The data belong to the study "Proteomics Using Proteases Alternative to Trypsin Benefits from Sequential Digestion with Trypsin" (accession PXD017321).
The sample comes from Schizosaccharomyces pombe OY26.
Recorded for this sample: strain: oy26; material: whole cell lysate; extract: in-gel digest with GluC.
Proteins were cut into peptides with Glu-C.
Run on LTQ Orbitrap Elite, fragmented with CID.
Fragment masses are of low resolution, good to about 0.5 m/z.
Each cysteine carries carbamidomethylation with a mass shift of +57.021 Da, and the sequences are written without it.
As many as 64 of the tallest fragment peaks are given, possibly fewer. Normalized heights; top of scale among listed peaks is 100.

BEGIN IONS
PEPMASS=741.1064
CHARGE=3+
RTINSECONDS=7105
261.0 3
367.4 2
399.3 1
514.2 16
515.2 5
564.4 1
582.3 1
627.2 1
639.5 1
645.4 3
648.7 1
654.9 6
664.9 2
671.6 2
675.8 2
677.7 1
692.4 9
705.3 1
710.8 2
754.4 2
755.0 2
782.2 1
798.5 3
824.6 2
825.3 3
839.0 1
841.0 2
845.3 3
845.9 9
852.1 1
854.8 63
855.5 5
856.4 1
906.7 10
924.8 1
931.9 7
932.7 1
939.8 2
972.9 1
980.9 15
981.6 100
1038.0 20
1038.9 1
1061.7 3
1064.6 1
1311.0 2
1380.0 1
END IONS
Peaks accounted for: y2 = 261.0; y5 = 514.2; y5 iso1 = 515.2; b20(3+) = 692.4; b16-H2O(2+) or b16-NH3(2+) = 845.9; b16(2+) = 854.8; b18(2+) = 931.9; b19(2+) = 980.9; b20(2+) = 1038.0; y20(2+) = 1061.7
ID: VSVLPLKLDVSDLKSIPGVIE (98%)
PTMs: none
Calculated mass: 2220.2981 Da
Mass error: -0.3 ppm
Share of listed intensity explained: 46%
Protein's organism: Schizosaccharomyces pombe
Neutral mass: 2220.297 Da